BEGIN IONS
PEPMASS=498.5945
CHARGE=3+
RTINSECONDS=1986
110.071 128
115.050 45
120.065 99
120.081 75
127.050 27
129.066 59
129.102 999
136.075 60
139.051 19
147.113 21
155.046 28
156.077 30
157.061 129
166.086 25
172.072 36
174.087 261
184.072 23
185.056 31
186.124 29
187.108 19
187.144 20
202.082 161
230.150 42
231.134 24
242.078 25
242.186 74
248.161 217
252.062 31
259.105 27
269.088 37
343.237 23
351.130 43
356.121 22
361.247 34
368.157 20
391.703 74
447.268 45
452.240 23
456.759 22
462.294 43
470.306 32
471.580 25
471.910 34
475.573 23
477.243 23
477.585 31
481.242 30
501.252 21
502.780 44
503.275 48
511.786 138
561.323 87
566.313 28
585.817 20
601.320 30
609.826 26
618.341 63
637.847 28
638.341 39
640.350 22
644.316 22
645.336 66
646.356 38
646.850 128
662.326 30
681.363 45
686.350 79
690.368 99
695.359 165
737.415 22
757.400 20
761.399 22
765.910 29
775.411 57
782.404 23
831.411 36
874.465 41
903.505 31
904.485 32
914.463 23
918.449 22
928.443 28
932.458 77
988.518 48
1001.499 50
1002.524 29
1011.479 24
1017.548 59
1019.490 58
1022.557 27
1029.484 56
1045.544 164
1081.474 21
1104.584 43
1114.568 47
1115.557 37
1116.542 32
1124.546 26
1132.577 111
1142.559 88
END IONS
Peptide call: NSGNVERFQTLKT (prob. 99%)
Modified residues: none; Elemental formula: C63H104N20O22; Precursor mass error: -1.2 ppm; Explained intensity: 33%; Backbone bonds with an ion: 11 of 12; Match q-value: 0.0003; Source protein: 26S proteasome non-ATPase regulatory subunit 13 (PSMD13, Q9UNM6); Position in protein: 241-253; Species: Homo sapiens; Observed mass: 1492.762 Da; Order not shown by the fragments: F8-Q9
Explained peaks: 174.087 -> a2, 248.161 -> y2, 202.082 -> b2, 511.786 -> y8++, 646.850 -> y11++, 690.368 -> y12++, 120.065 -> y1, 561.323 -> y9++, 120.081 -> Imm-F, 618.341 -> y10++, 503.275 -> y8-NH3++, 447.268 -> y7++, 681.363 -> y12-H2O++, 502.780 -> y8-H2O++, 1104.584 -> y9-NH3, 462.294 -> y4, 230.150 -> y2-H2O, 638.341 -> y11-NH3++, 361.247 -> y3, 185.056 -> b2-NH3, 637.847 -> y11-H2O++, 259.105 -> b3, 1022.557 -> y8, 609.826 -> y10-NH3++, 242.078 -> b3-NH3, 231.134 -> y2-NH3, 184.072 -> b2-H2O, 343.237 -> y3-H2O, 356.121 -> b4-NH3, 737.415 -> y6

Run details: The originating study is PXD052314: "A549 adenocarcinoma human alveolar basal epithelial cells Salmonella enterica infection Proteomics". Organisms in this study: Escherichia coli and Homo sapiens. The study asks whether proteasome-derived peptides act as antimicrobial defense peptides and how proteasome composition changes during bacterial infection. A549 lung epithelial cells were infected with Salmonella enterica for 1 or 4 hours in triplicate and analysed by whole-cell shotgun proteomics, peptidomics of proteasome-derived peptides (MAPP) and proteasome pull-down proteomics. Experimental condition: strain: A549; material: cells. No protease digestion was performed before the peptides were measured. Instrument = Orbitrap Exploris 480; fragmentation = HCD.